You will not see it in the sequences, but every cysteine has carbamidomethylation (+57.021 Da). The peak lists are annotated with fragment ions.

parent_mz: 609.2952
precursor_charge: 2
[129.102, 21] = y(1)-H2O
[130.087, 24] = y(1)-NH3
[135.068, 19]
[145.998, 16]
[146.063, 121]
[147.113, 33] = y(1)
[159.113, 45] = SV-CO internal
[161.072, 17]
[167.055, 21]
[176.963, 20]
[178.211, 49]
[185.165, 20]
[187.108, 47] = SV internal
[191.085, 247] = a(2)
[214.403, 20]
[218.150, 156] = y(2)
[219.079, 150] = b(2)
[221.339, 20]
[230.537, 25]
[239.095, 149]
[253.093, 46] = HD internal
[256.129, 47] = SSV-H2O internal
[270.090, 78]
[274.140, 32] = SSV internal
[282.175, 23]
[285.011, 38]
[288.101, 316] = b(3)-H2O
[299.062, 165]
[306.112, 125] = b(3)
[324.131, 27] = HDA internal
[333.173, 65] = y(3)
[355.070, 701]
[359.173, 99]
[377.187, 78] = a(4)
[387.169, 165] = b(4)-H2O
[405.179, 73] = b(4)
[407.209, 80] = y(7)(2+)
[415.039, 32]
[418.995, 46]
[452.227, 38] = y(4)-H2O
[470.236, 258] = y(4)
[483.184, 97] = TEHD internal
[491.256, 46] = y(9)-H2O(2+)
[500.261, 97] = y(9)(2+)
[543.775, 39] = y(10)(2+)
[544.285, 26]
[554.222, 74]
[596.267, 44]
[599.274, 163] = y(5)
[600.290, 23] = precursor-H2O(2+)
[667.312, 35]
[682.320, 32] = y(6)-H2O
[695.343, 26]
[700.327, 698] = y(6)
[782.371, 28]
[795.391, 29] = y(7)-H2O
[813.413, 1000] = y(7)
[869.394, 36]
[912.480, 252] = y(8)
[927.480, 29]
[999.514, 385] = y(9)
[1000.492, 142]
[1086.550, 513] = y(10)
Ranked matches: {"MSSVITEHDAK": "99%"}
Molecular formula: C50H84N14O19S | Precursor mass error: +0.0 ppm | Bonds covered: 10 of 10 | Taxon: Trichoplusia ni | Measured neutral mass: 1216.576 Da | Stretches of unproven order: none

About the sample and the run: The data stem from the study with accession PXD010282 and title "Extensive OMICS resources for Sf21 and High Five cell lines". Species listed for the study: Spodoptera frugiperda and Trichoplusia ni. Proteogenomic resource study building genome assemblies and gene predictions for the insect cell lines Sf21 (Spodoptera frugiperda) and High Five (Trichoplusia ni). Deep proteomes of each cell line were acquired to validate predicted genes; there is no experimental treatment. Conditions of this sample: strain: High Five; material: cells; extract: tryptic peptides, high pH reversed-phase prefractionated; method: MaxQuant Andromeda peak list, HCD FTMS. Proteins were digested with trypsin. Processing: isotope clusters collapsed and converted to charge 1; other peaks left as measured.